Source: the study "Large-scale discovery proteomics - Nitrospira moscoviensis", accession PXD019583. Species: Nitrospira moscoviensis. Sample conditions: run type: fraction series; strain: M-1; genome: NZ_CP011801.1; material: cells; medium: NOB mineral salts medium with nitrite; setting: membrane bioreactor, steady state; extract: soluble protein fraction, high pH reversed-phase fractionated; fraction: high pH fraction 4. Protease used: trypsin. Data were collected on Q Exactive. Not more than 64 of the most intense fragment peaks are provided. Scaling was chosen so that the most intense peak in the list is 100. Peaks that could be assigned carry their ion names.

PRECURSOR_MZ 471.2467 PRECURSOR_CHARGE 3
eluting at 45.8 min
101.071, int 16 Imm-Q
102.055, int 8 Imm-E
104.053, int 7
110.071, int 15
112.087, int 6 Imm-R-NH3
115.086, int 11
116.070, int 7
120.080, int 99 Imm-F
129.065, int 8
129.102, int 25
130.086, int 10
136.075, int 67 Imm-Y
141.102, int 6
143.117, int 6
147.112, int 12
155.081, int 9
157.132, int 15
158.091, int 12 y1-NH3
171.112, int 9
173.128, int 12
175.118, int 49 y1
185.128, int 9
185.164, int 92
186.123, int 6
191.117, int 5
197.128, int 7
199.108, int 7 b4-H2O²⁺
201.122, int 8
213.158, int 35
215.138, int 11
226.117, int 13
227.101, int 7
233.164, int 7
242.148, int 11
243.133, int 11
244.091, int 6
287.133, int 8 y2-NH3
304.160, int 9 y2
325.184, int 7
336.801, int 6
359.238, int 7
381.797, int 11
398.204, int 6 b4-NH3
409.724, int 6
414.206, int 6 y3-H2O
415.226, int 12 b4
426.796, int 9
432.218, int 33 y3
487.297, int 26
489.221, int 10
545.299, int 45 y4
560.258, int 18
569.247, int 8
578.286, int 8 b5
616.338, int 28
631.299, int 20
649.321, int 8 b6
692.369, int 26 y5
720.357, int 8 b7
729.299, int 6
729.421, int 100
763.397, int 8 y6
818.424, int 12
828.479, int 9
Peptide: KTNAYAAFLQER
Posterior probability: 99%
Other candidates: none
Molecular formula: C63H98N18O19; Precursor mass error: -5.2 ppm; Bonds covered: 8 of 11; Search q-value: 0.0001; From protein: Iron(III) dicitrate transport protein FecA (fecA, A0A0K2G9R9); Species: Nitrospira moscoviensis; Precursor neutral mass: 1410.718 Da; Residues the ladder does not order: K1-A4
Probable second peptide in the scan: LVLEQALR/2 at m/z 471.29, with b2 213.158, y3 359.238, y4 487.297, y5 616.338, y6 729.421